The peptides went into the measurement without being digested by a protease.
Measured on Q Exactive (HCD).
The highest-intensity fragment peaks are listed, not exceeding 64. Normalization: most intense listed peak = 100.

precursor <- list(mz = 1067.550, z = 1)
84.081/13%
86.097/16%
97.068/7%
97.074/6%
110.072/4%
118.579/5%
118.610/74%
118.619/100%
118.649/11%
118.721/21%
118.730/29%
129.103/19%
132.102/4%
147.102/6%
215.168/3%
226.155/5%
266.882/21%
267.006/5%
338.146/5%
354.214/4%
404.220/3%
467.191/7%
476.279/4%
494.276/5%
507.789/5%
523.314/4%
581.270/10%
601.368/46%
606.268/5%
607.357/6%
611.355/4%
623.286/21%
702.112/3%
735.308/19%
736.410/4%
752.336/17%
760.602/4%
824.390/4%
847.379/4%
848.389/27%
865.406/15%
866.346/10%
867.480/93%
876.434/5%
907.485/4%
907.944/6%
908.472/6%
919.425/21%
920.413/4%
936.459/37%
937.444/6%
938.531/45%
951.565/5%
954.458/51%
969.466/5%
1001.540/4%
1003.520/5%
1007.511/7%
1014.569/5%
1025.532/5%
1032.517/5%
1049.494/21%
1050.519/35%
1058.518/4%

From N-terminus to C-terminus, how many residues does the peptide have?
Number of residues: 9.

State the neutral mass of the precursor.
1066.543 Da, from (m/z − 1.00728) × 1.

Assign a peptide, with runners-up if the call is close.
AEHERELAL 99%

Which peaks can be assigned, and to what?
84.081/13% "?"
86.097/16% "immonium L/I"
97.068/7% "?"
97.074/6% "?"
110.072/4% "immonium H"
118.579/5% "?"
118.610/74% "?"
118.619/100% "?"
118.649/11% "?"
118.721/21% "?"
118.730/29% "?"
129.103/19% "?"
132.102/4% "y1"
147.102/6% "?"
215.168/3% "?"
226.155/5% "?"
266.882/21% "?"
267.006/5% "?"
338.146/5% "b3"
354.214/4% "?"
404.220/3% "?"
467.191/7% "b4"
476.279/4% "?"
494.276/5% "?"
507.789/5% "?"
523.314/4% "?"
581.270/10% "?"
601.368/46% "y5"
606.268/5% "b5-NH3"
607.357/6% "?"
611.355/4% "?"
623.286/21% "b5"
702.112/3% "?"
735.308/19% "b6-NH3"
736.410/4% "?"
752.336/17% "b6"
760.602/4% "?"
824.390/4% "?"
847.379/4% "?"
848.389/27% "b7-NH3"
865.406/15% "b7"
866.346/10% "?"
867.480/93% "y7"
876.434/5% "?"
907.485/4% "?"
907.944/6% "?"
908.472/6% "?"
919.425/21% "b8-NH3"
920.413/4% "?"
936.459/37% "b8"
937.444/6% "?"
938.531/45% "?"
951.565/5% "?"
954.458/51% "?"
969.466/5% "?"
1001.540/4% "?"
1003.520/5% "?"
1007.511/7% "?"
1014.569/5% "?"
1025.532/5% "?"
1032.517/5% "?"
1049.494/21% "?"
1050.519/35% "p-NH3"
1058.518/4% "?"

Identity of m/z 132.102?
The signal at m/z 132.102 corresponds to y1, namely the last residue (L), charge 1+.

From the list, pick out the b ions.
b3, b4, b5, b6, b7 and b8.